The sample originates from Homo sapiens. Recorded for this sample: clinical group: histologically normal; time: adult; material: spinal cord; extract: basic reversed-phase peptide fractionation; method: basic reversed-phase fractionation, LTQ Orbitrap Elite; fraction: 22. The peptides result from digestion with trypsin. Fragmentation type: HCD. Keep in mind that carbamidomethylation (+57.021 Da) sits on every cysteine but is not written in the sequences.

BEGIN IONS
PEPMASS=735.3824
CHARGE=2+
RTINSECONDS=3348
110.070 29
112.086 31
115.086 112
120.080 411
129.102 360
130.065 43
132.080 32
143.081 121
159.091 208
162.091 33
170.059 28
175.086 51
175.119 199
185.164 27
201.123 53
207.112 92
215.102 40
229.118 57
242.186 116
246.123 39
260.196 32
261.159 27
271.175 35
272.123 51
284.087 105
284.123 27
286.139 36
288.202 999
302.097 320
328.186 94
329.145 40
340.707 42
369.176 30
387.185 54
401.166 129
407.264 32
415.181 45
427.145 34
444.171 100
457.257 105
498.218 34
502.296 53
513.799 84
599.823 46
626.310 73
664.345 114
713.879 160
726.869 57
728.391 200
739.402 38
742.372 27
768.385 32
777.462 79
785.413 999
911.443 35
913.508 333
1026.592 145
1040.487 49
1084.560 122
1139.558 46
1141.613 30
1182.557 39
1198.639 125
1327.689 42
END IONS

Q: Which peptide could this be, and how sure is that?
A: [Carbamyl]-VEGDLKGPEVDIR (very strong, 99%)

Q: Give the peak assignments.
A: 112.086 -> imm. R-NH3; 115.086 -> a1; 143.081 -> b1; 175.119 -> y1; 201.123 -> internal DL-CO; 215.102 -> internal VD; 229.118 -> internal DL; 242.186 -> internal LK; 271.175 -> y2-NH3; 272.123 -> b2; 284.087 -> internal EGD-H2O; 284.123 -> internal GPE; 286.139 -> internal GDL; 288.202 -> y2; 302.097 -> internal EGD; 328.186 -> internal VDI; 329.145 -> b3; 415.181 -> internal EGDL; 444.171 -> b4; 457.257 -> y8 2+; 502.296 -> y4; 513.799 -> y9 2+; 599.823 -> y11 2+; 664.345 -> y12 2+; 726.869 -> prec-NH3 2+; 728.391 -> y6; 742.372 -> b7; 768.385 -> y7-NH3; 785.413 -> y7; 913.508 -> y8; 1026.592 -> y9; 1141.613 -> y10; 1182.557 -> b11; 1198.639 -> y11; 1327.689 -> y12